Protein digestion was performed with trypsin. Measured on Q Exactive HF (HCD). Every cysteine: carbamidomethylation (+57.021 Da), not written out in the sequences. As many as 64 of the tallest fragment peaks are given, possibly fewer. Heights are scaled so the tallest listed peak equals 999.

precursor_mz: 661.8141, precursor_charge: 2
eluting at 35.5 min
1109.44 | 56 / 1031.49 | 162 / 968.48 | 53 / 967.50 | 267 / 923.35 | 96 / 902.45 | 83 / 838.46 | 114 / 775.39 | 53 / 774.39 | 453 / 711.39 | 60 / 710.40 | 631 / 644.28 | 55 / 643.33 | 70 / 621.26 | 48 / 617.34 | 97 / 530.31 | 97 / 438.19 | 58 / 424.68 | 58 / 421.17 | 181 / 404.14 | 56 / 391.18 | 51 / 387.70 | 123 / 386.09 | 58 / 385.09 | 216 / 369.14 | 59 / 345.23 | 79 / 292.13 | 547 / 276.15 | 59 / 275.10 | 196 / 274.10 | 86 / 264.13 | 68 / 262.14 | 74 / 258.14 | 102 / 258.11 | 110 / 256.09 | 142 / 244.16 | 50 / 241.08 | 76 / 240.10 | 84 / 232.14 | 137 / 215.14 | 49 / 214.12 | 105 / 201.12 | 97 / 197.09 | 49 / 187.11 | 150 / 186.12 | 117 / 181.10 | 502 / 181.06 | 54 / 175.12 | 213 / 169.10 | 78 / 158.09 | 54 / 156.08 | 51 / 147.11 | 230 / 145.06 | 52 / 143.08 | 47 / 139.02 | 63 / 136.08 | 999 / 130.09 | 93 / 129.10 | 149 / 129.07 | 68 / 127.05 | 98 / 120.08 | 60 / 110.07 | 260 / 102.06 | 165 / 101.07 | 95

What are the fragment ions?
- 101.07: immonium Q
- 102.06: immonium E
- 136.08: immonium Y
- 158.09: y1-NH3
- 175.12: y1
- 232.14: y2
- 264.13: a2
- 275.10: b2-NH3
- 292.13: b2
- 345.23: y3
- 387.70: y7^2
- 421.17: b3
- 530.31: y5
- 710.40: y7-CH4SO
- 774.39: y7
- 838.46: y8-CH4SO
- 902.45: y8
- 967.50: y9-CH4SO
- 1031.49: y9

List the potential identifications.
1. YQEQPM[Oxidation]GQLGR (0.99)

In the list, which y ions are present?
y1, y2, y3, y5, y7, y8 and y9.

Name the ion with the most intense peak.
The ion at m/z 136.08 is immonium Y, corresponding to the immonium ion of tyrosine.